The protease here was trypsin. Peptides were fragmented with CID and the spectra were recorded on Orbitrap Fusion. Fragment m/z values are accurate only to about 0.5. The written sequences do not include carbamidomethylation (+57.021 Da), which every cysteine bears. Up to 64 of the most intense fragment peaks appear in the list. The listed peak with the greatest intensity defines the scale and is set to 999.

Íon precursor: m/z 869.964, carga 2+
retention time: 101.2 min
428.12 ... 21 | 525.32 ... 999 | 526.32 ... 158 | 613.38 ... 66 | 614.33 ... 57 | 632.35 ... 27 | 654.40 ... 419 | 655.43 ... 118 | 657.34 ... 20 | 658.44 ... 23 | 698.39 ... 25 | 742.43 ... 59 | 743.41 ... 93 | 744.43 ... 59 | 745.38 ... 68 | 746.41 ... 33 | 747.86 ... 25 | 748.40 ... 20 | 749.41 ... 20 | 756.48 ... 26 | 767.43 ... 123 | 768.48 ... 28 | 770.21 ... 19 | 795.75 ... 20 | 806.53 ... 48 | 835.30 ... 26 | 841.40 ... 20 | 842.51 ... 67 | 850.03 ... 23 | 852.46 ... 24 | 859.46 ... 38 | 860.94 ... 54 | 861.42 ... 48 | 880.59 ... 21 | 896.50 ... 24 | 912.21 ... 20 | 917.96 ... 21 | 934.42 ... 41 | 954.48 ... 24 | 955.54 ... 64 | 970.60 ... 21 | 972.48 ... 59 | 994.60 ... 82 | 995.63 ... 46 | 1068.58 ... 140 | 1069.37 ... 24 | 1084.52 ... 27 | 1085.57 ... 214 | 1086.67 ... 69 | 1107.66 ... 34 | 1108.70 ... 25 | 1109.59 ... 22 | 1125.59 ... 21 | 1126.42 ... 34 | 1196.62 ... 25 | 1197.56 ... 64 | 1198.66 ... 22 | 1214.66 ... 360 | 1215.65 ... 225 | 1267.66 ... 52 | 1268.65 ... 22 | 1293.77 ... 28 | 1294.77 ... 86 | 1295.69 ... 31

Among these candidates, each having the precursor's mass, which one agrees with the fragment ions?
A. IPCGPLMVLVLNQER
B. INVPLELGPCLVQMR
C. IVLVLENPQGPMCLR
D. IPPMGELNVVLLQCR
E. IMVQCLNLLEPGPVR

E

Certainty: very strong
Annotation: 525.32 -> y5 | 654.40 -> y6 | 1214.66 -> b10 | 1215.65 -> b10 isotope | 1085.57 -> b9 | 526.32 -> y5 isotope | 1068.58 -> b9-17 | 767.43 -> y7 | 655.43 -> y6 isotope | 1294.77 -> b11-17 | 994.60 -> y9 | 1086.67 -> b9 isotope | 745.38 -> b6 | 1197.56 -> b10-17 | 955.54 -> b8-17 | 972.48 -> b8 | 1267.66 -> y11 | 995.63 -> y9 isotope | 859.46 -> b7 | 1107.66 -> y10 | 746.41 -> b6 isotope | 1295.69 -> b11-17 isotope | 768.48 -> y7 isotope | 632.35 -> b5 | 1196.62 -> b10-18 | 698.39 -> y12^2+ | 1108.70 -> y10 isotope | 954.48 -> b8-18 | 1198.66 -> b10-17 isotope | 1268.65 -> y11 isotope | 880.59 -> y8 | 749.41 -> y7-18 | 841.40 -> b7-18